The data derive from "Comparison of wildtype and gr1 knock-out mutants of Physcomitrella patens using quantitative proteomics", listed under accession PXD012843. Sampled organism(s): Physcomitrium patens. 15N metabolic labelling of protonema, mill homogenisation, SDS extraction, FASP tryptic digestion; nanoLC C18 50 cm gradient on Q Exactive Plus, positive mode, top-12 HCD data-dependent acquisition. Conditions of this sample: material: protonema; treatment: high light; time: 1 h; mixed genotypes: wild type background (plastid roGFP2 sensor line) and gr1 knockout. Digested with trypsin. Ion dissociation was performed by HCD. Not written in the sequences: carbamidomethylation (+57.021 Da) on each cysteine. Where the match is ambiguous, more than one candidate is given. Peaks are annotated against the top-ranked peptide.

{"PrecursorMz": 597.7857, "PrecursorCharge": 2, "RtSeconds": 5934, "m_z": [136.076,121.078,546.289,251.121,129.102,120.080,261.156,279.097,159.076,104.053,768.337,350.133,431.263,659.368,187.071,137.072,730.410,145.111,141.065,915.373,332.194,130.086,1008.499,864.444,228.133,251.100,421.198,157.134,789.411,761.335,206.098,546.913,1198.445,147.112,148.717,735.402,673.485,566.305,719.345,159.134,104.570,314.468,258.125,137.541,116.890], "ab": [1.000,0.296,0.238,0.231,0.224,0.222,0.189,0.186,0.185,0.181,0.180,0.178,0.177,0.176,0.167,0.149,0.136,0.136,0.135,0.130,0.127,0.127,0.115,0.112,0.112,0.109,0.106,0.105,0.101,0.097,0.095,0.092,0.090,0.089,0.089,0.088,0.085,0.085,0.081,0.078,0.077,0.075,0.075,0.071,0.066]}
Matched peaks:
147.112 → y1 +K
261.156 → y2 +N
332.194 → y3 +A
431.263 → y4 +V
546.289 → y5 +D
659.368 → y6 +L
730.410 → y7 +A
1008.499 → y9 +YD
187.071 → b2 +AD
350.133 → b3 +Y
129.102 → y1-H2O
130.086 → y1-NH3
159.076 → a2
279.097 → internal-DY
136.076 → imm(Y)
Candidates, best first: {"ADYDALDVANK": 0.99}
Mods: none; Calculated mass: 1193.5564 Da; Precursor mass error: +0.3 ppm; Residues the ladder does not order: A1-D2